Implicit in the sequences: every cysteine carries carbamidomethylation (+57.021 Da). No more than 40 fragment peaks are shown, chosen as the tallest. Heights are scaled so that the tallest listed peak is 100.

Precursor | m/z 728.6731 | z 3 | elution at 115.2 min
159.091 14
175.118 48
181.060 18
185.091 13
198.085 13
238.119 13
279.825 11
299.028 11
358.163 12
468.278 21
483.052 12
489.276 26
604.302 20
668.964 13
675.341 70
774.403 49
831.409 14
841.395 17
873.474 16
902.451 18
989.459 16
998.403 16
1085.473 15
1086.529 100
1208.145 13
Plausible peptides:
#1 KPELPDGDNDDDVVADISNR 90%
Error: -0.2 ppm
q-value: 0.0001
Protein: Scinderin (Scin, Q60604)
Protein positions: 227-246
Precursor neutral mass: 2182.997 Da
Order taken from the database: K1-L4, P5-D12, I17-N19
Assignments:
- 175.118: y1
- 489.276: y4
- 604.302: y5
- 675.341: y6
- 774.403: y7
- 873.474: y8
- 468.278: b4

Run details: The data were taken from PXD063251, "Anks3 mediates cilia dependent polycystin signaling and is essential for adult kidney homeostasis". Sample species: Mus musculus. Sample details: strain: Pkd1 flox/flox; Pax8rtTA; TetOCre; material: primary kidney cell culture; extract: anti-Anks3 immunoprecipitate, 75 kDa gel band. The proteins were cleaved with trypsin. Mass spectrometer: Q Exactive Plus.